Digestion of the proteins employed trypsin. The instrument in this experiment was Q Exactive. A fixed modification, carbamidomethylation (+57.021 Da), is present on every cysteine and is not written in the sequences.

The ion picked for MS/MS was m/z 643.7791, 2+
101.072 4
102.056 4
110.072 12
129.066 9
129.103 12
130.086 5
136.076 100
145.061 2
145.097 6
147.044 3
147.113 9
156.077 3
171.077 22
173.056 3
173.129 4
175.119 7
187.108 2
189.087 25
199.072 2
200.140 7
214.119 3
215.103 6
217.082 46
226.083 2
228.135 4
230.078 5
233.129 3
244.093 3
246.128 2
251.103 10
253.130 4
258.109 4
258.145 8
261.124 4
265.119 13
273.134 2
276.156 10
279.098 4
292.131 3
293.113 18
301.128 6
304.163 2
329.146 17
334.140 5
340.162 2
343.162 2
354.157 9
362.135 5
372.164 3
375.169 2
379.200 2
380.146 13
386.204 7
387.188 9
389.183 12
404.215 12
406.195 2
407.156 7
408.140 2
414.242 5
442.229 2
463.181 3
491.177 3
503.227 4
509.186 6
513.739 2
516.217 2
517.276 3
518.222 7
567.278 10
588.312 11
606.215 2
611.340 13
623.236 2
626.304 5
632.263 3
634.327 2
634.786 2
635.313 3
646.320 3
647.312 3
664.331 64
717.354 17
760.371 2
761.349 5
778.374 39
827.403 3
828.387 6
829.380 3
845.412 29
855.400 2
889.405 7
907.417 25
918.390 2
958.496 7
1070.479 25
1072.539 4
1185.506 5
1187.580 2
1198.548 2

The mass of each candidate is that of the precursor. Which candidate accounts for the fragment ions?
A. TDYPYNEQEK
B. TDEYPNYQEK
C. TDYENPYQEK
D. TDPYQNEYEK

C, namely TDYENPYQEK. Matched b and y ions: 9 for A, 9 for B, 13 for C and 5 for D.

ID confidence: very high, 99%
Matched peaks: Q immonium at 101.072; E immonium at 102.056; y1-H2O at 129.103; y1-NH3 at 130.086; Y immonium at 136.076; y1 at 147.113; a2 at 189.087; b2-H2O at 199.072; b2 at 217.082; int(EN-H2O) at 226.083; int(PY-CO) at 233.129; int(EN) at 244.093; int(DY-CO) at 251.103; int(QE) at 258.109; y2-H2O at 258.145; int(PY) at 261.124; int(YE-CO) at 265.119; y2 at 276.156; int(DY) at 279.098; int(YQ) at 292.131; int(YE) at 293.113; b3-H2O at 362.135; int(NPY) at 375.169; b3 at 380.146; y3-H2O at 386.204; y3-NH3 at 387.188; int(PYQ) at 389.183; y3 at 404.215; int(YEN) at 407.156; int(DYE) at 408.140; b4-H2O at 491.177; int(NPYQ) at 503.227; b4 at 509.186; int(PYQE) at 518.222; y4 at 567.278; b5 at 623.236; y5-H2O at 646.320; y5 at 664.331; y6-NH3 at 761.349; y6 at 778.374; y7-H2O at 889.405; y7 at 907.417; y8 at 1070.479; y9 at 1185.506